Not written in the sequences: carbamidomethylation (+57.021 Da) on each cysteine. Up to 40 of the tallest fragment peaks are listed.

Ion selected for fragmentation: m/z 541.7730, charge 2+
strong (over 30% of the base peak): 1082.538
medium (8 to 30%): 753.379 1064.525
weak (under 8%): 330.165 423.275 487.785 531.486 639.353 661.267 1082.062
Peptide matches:
1. DK(hib)DTDKFK (about even, 40%)
Measured neutral mass: 1081.531 Da
Explained peaks: {"330.165": "b2", "661.267": "b5", "753.379": "y6", "1082.538": "precursor"}

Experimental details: Sample: Mus musculus. Sample conditions: material: kidney. Digest: trypsin. The experiment used timsTOF Pro as its mass spectrometer. Peaks come from MaxQuant's processed lists, in which most multiply charged fragments are given as 1+.